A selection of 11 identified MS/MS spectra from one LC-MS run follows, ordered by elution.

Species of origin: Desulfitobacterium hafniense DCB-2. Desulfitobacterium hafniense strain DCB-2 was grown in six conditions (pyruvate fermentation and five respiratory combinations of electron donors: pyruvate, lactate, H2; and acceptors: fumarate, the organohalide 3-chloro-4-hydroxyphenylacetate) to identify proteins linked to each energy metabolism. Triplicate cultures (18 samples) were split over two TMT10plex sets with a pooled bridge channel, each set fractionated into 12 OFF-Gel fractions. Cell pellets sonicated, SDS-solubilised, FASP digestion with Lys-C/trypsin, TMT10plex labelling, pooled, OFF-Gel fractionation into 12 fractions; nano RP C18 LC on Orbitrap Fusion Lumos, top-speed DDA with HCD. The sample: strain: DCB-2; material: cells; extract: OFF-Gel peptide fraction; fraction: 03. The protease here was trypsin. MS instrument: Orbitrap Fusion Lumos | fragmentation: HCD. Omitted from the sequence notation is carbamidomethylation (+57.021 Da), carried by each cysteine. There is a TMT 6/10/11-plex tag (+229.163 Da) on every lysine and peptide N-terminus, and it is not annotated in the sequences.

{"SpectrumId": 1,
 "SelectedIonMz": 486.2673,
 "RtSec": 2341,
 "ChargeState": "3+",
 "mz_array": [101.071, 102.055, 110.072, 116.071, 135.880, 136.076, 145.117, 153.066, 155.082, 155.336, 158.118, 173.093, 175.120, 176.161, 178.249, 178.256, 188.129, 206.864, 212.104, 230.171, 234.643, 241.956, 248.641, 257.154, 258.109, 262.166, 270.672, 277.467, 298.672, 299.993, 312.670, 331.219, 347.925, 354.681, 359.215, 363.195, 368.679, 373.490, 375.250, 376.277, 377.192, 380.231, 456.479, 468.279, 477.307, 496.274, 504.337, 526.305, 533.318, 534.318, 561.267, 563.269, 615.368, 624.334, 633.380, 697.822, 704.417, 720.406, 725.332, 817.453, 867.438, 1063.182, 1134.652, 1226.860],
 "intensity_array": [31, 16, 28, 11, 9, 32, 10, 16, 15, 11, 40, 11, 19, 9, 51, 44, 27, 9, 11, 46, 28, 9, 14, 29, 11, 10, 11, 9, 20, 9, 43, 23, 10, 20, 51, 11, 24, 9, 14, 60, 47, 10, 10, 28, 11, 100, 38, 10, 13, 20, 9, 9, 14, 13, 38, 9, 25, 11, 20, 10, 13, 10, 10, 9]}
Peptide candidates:
* EHQEAEQK (confidence 99%)
Fragment ions: 101.071 is immonium Q | 102.055 is immonium E | 110.072 is immonium H | 230.171 is tag ion | 248.641 is b2(2+) | 258.109 is int QE | 312.670 is b3(2+) | 331.219 is a1 | 359.215 is b1 | 368.679 is b4-17(2+) | 376.277 is y1 | 377.192 is b4(2+) | 468.279 is a2 | 496.274 is b2 | 504.337 is y2 | 615.368 is y3-18 | 624.334 is b3 | 633.380 is y3 | 704.417 is y4

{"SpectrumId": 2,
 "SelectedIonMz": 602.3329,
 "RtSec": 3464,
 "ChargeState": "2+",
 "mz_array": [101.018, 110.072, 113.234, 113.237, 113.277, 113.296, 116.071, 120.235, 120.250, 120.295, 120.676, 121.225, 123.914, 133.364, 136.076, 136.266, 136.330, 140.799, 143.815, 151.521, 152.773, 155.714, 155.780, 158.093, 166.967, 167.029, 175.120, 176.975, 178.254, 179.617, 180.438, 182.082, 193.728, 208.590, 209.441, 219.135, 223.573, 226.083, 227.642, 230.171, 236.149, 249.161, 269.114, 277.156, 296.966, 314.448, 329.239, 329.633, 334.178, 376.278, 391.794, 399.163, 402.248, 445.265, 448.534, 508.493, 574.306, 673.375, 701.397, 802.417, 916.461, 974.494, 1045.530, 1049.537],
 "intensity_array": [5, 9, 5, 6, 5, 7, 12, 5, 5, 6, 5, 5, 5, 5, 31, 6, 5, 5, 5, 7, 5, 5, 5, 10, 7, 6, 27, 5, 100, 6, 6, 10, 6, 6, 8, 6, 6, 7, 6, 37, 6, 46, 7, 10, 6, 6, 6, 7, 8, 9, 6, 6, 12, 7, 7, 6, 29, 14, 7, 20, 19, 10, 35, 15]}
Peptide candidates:
* GGTEVENLR (confidence 98%)
Fragment ions: 158.093 is y1-17 | 175.120 is y1 | 230.171 is tag ion | 402.248 is y3 | 445.265 is b3 | 574.306 is b4 | 673.375 is b5 | 802.417 is b6 | 916.461 is b7

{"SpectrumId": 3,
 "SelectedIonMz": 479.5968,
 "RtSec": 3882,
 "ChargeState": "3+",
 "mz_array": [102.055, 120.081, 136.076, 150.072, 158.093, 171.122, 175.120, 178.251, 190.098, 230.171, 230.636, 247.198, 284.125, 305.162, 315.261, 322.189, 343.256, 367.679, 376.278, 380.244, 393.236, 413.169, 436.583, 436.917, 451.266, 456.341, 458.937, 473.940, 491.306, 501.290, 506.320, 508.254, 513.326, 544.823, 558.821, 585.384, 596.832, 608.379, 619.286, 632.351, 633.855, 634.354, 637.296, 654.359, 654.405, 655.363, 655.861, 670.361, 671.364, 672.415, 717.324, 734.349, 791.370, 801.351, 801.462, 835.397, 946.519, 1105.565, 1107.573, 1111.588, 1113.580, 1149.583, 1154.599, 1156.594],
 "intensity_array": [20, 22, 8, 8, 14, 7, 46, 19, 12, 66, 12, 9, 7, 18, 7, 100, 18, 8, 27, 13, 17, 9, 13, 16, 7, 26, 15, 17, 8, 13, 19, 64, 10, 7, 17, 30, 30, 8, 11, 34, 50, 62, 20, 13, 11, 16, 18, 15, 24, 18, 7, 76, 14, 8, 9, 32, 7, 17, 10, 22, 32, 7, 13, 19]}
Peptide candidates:
* YILGEGDRRE (confidence 90%)
Fragment ions: 102.055 is immonium E | 136.076 is immonium Y | 230.171 is tag ion | 230.636 is y3(2+) | 393.236 is b1 | 506.320 is b2 | 801.351 is y7-17

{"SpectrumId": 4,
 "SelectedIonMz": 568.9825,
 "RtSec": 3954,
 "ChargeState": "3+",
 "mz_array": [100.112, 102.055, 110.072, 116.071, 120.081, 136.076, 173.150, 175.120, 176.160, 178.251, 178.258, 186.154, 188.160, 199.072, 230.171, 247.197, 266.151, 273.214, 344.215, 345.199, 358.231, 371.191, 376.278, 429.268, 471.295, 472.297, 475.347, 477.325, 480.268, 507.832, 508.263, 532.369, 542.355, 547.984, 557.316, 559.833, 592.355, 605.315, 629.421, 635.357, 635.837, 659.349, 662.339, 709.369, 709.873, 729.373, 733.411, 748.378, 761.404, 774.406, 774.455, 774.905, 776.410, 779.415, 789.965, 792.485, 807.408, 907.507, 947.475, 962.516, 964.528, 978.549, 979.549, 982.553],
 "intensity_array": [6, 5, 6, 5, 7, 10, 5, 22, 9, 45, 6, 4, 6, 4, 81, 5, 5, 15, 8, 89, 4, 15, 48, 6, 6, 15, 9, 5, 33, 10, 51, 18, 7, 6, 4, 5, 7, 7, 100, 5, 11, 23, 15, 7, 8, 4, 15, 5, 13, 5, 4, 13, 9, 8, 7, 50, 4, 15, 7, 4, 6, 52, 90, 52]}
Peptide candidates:
* QAIAERNEEFIR (confidence 90%)
Fragment ions: 102.055 is immonium E | 120.081 is immonium F | 175.120 is y1 | 230.171 is tag ion | 358.231 is b1 | 429.268 is b2 | 542.355 is b3 | 635.837 is b9(2+) | 709.369 is b10(2+) | 709.873 is b10(2+) 13C | 807.408 is y6

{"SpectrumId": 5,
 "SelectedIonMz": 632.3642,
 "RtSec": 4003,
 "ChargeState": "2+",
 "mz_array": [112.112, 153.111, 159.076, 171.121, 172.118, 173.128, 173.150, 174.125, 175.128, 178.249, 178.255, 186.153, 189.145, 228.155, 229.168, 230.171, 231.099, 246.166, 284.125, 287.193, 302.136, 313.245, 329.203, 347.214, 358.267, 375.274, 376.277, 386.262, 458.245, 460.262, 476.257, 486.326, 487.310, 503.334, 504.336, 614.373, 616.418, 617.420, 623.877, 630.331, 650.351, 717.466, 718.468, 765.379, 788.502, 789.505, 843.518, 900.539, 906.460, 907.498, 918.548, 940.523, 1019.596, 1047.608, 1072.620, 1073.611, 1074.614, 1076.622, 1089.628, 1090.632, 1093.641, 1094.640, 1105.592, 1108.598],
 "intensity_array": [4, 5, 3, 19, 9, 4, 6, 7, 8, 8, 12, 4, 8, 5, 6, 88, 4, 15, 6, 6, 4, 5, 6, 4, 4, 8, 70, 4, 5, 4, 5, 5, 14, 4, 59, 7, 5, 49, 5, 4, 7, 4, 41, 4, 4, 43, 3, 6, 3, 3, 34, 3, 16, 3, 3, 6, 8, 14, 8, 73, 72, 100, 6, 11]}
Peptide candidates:
* GVLDCNK (confidence 90%)
Fragment ions: 230.171 is tag ion | 287.193 is b1 | 358.267 is a2 | 376.277 is y1 | 386.262 is b2 | 614.373 is b4 | 650.351 is y3 | 765.379 is y4

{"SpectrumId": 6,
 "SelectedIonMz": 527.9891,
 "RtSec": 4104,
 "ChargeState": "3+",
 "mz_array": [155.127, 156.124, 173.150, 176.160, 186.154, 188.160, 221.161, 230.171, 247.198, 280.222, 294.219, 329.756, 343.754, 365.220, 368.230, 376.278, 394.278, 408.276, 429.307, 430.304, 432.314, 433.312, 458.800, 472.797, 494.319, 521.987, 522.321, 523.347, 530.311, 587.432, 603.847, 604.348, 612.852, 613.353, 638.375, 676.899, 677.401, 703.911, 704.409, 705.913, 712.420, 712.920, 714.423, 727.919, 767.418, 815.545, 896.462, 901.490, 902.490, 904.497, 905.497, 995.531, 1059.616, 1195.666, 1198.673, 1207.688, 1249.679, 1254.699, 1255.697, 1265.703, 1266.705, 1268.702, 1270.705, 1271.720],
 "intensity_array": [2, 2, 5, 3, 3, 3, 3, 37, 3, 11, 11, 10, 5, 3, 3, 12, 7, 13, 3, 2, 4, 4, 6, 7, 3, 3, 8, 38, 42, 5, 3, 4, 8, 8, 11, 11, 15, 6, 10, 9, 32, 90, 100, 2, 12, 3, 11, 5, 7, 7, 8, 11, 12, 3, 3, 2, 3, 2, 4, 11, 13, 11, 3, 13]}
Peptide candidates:
* KVEEDFK (confidence 99%)
Fragment ions: 230.171 is tag ion | 294.219 is b1(2+) | 343.754 is b2(2+) | 376.278 is y1 | 408.276 is b3(2+) | 472.797 is b4(2+) | 521.987 is p-18(3+) | 523.347 is y2 | 530.311 is b5(2+) | 587.432 is b1 | 603.847 is b6(2+) | 604.348 is b6(2+) 13C | 638.375 is y3 | 767.418 is y4 | 815.545 is b3 | 896.462 is y5 | 995.531 is y6 | 1059.616 is b5

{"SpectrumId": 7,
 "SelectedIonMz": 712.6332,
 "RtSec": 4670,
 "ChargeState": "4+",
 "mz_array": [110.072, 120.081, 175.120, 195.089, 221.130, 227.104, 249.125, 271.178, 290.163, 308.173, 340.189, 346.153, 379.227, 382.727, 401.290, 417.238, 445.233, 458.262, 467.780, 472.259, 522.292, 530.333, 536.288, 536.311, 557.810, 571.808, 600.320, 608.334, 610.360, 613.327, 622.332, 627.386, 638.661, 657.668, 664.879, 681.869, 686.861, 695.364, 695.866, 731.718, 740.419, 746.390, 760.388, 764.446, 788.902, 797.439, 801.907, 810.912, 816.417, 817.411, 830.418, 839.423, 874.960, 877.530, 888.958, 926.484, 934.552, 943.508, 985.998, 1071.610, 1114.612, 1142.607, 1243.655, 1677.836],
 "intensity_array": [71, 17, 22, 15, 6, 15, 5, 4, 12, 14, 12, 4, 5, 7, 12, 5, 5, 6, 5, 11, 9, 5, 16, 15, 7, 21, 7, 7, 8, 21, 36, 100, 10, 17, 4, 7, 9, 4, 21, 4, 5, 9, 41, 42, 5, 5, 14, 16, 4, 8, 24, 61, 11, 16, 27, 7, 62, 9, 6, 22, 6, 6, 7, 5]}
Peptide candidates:
* IREEGEQATFETGVHGLHPEIIR (confidence 99%)
Fragment ions: 110.072 is immonium H | 120.081 is immonium F | 175.120 is y1 | 195.089 is int HG | 221.130 is int TF-28 | 227.104 is int PE | 249.125 is int TF | 271.178 is y2-17 | 308.173 is int HGL | 340.189 is int PEI | 379.227 is b4(2+) | 382.727 is y6(2+) | 401.290 is y3 | 445.233 is int HGLH | 467.780 is y8(2+) | 472.259 is b6(2+) | 530.333 is y4 | 536.288 is b7(2+) | 536.311 is y9(2+) | 571.808 is b8(2+) | 610.360 is y5-17 | 613.327 is b9-18(2+) | 622.332 is b9(2+) | 627.386 is y5 | 638.661 is b15(3+) | 657.668 is b16(3+) | 664.879 is y12(2+) | 686.861 is b10-18(2+) | 695.364 is b17(3+) | 695.866 is b10(2+) | 740.419 is b4-17 | 760.388 is b11(2+) | 764.446 is y6 | 797.439 is b5-17 | 801.907 is b12-18(2+) | 810.912 is b12(2+) | 816.417 is b20(3+) | 830.418 is b13-18(2+) | 839.423 is b13(2+) | 877.530 is y7 | 888.958 is b14(2+) | 926.484 is b6-17 | 934.552 is y8 | 943.508 is b6 | 985.998 is b16(2+) | 1071.610 is y9 | 1114.612 is a8 | 1142.607 is b8 | 1243.655 is b9 | 1677.836 is b13

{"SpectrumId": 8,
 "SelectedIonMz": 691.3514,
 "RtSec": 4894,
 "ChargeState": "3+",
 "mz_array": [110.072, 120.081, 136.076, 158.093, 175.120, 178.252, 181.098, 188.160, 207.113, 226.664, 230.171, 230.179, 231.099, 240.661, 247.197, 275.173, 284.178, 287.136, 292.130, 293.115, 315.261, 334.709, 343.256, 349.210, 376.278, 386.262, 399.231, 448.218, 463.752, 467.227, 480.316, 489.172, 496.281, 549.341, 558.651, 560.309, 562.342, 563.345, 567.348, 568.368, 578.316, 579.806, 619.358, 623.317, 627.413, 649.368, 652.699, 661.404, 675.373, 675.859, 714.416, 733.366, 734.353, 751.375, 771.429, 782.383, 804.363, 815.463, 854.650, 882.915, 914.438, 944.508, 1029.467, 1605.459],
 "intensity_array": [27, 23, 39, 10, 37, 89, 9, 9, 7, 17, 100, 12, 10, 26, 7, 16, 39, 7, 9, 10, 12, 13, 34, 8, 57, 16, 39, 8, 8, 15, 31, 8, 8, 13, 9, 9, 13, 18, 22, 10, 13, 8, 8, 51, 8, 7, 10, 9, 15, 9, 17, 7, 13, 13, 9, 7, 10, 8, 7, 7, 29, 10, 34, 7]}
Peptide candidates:
* IHSFTEVDYQGVYER (confidence 99%)
Fragment ions: 110.072 is immonium H | 120.081 is immonium F | 136.076 is immonium Y | 158.093 is y1-17 | 175.120 is y1 | 230.171 is tag ion | 231.099 is int TE | 240.661 is b2(2+) | 275.173 is b3-18(2+) | 284.178 is b3(2+) | 287.136 is y2-17 | 292.130 is int YQ | 293.115 is int YE | 315.261 is a1 | 343.256 is b1 | 399.231 is b5-18(2+) | 448.218 is int YQGV | 463.752 is b6-18(2+) | 467.227 is y3 | 480.316 is b2 | 549.341 is b3-18 | 567.348 is b3 | 579.806 is b8(2+) | 623.317 is y5 | 714.416 is b4 | 733.366 is y6-18 | 734.353 is y6-17 | 751.375 is y6 | 815.463 is b5 | 914.438 is y7 | 944.508 is b6 | 1029.467 is y8

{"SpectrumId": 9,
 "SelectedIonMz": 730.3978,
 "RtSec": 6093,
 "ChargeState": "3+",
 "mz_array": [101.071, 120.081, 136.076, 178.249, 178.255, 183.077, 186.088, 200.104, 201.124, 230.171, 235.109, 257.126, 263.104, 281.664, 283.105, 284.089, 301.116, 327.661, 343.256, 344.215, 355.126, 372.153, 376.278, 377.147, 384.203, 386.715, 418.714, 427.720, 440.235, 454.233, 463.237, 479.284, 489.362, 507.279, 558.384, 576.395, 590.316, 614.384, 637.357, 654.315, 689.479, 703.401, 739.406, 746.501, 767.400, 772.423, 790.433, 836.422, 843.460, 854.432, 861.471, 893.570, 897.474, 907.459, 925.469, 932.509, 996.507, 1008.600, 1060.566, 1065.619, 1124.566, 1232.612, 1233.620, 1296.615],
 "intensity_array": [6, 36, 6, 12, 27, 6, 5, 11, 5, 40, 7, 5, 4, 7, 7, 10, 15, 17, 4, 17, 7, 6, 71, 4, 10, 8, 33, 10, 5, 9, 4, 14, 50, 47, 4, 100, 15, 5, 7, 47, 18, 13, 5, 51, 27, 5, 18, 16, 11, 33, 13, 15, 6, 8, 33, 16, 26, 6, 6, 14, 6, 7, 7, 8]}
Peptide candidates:
* NYM[Oxidation]LSAAQGDFGLSLK (confidence 99%)
Fragment ions: 101.071 is immonium Q | 120.081 is immonium F | 136.076 is immonium Y | 186.088 is int QG | 200.104 is int AQ | 201.124 is int LS | 230.171 is tag ion | 235.109 is int DF-28 | 257.126 is int AQG | 263.104 is int DF | 301.116 is int QGD | 344.215 is b1 | 372.153 is int AQGD | 376.278 is y1 | 377.147 is int GDFG | 479.284 is a2 | 489.362 is y2 | 507.279 is b2 | 558.384 is y3-18 | 576.395 is y3 | 590.316 is b3-64 | 654.315 is b3 | 689.479 is y4 | 703.401 is b4-64 | 739.406 is a4 | 746.501 is y5 | 767.400 is b4 | 790.433 is b5-64 | 836.422 is b5-18 | 854.432 is b5 | 861.471 is b6-64 | 893.570 is y6 | 897.474 is a6 | 907.459 is b6-18 | 925.469 is b6 | 932.509 is b7-64 | 996.507 is b7 | 1008.600 is y7 | 1060.566 is b8-64 | 1065.619 is y8 | 1124.566 is b8 | 1232.612 is b10-64 | 1233.620 is b10-64 13C | 1296.615 is b10

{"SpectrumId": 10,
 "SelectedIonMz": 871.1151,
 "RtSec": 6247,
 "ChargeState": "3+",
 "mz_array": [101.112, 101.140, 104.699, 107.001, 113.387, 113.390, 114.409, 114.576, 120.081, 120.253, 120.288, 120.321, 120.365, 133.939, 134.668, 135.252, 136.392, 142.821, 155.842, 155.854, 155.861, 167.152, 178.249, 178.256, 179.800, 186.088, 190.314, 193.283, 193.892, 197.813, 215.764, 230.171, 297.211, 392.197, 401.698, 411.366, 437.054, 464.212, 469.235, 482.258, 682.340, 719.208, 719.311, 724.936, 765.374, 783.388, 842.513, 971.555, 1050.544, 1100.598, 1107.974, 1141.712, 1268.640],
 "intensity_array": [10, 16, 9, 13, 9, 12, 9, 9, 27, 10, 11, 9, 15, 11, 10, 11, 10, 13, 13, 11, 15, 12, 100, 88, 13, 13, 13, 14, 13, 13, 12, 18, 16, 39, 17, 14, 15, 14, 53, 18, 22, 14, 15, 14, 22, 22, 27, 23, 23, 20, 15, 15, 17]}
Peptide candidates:
* DHAETPGIFENAEEGVVGEIIR (confidence 90%)
Fragment ions: 120.081 is immonium F | 230.171 is tag ion | 392.197 is b5(2+) | 469.235 is b7(2+) | 482.258 is b2 | 682.340 is b4 | 765.374 is b5-18 | 783.388 is b5 | 842.513 is y8 | 971.555 is y9 | 1050.544 is b8 | 1100.598 is y10

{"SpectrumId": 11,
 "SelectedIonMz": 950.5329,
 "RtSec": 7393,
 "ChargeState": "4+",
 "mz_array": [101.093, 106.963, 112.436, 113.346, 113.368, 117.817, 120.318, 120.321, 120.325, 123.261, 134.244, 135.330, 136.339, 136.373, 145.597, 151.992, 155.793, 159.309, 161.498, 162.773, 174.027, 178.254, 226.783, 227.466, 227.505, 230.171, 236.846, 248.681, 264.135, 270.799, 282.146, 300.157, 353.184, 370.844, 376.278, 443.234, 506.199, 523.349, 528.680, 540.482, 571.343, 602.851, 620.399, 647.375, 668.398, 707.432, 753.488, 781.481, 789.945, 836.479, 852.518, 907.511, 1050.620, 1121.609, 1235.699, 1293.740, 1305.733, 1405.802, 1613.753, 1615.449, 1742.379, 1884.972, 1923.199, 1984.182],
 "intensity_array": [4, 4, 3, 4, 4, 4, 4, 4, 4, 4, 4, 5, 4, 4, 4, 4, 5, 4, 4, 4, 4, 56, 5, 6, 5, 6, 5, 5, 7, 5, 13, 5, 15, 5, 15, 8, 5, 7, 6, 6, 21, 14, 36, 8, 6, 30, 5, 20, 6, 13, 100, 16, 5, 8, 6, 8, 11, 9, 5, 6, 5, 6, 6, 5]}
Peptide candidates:
* LNNPLAPTTAAVSVGATATASTGVVAIDVAESPFK (confidence 90%)
Fragment ions: 230.171 is tag ion | 282.146 is int PTT-18 | 300.157 is int PTT | 376.278 is y1 | 523.349 is y2 | 571.343 is b3 | 620.399 is y3 | 668.398 is b4 | 707.432 is y4 | 753.488 is a5 | 781.481 is b5 | 836.479 is y5 | 852.518 is b6 | 907.511 is y6 | 1050.620 is b8 | 1121.609 is y8 | 1293.740 is b11 | 1305.733 is y10